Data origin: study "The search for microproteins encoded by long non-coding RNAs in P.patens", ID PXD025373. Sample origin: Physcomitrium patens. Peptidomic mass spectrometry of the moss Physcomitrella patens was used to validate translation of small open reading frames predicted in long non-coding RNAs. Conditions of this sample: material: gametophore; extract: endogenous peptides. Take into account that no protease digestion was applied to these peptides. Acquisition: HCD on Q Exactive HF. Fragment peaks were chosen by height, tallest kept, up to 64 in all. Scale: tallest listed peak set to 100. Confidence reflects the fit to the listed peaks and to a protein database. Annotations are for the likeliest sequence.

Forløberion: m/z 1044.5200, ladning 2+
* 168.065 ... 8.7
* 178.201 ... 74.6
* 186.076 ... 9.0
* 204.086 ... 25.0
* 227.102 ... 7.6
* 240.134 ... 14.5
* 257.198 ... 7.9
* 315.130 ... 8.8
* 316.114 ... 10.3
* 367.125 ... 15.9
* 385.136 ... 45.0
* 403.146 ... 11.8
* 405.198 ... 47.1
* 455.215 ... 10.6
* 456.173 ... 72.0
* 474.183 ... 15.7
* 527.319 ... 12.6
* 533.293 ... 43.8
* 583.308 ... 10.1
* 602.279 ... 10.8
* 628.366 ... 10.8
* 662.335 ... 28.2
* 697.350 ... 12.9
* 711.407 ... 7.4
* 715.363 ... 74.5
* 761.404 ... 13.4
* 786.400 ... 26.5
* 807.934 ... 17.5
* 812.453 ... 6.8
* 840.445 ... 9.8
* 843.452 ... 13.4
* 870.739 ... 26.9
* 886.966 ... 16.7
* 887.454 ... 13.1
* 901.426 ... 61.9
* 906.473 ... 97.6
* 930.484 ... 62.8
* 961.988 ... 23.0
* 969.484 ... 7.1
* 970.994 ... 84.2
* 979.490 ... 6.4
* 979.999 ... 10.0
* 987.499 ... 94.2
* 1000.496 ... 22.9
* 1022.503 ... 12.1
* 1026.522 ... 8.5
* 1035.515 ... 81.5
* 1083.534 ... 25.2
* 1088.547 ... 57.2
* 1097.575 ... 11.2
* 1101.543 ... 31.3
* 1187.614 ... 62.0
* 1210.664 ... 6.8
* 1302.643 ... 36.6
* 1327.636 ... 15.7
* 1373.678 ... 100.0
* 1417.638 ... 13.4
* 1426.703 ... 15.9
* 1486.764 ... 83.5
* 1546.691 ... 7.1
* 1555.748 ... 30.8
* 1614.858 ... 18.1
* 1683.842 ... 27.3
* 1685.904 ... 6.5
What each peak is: 405.198 is y3 +KEE, 533.293 is y4 +K, 662.335 is y5 +E, 761.404 is y6 +V, 987.499 is y8 +PE, 1088.547 is y9 +T, 1187.614 is y10 +V, 1302.643 is y11 +D, 1373.678 is y12 +A, 1486.764 is y13 +I, 1614.858 is y14 +K, 807.934 is y14++, 1685.904 is y15 +A, 843.452 is y15++, 886.966 is y16++ +S, 930.484 is y17++ +S, 316.114 is b3 +[Acetyl]-ADS, 403.146 is b4 +S, 474.183 is b5 +A, 602.279 is b6 +K, 715.363 is b7 +I, 786.400 is b8 +A, 901.426 is b9 +D, 1000.496 is b10 +V, 1101.543 is b11 +T, 1327.636 is b13 +PE, 1426.703 is b14 +V, 1555.748 is b15 +E, 1683.842 is b16 +K, 906.473 is b17++ +K, 970.994 is b18++ +E, 969.484 is y8-H2O, 979.490 is y18-NH3++, 385.136 is b4-H2O, 456.173 is b5-H2O, 697.350 is b7-H2O, 1083.534 is b11-H2O, 961.988 is b18-H2O++, 1035.515 is p-H2O++, 227.102 is int(PE), 257.198 is int(KK), 455.215 is int(PEVE), 583.308 is int(PEVEK), 711.407 is int(PEVEKK), 979.999 is y18-NH3++ isotope
Sequences that fit:
#1 [Acetyl]-ADSSAKIADVTPEVEKKEE	near certain, 99%
Calculated mass: 2087.0270 Da
Error: -0.7 ppm
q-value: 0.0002
Taxon: Physcomitrium patens
Neutral mass: 2087.025 Da
Stretches of unproven order: A1-D2, P12-E13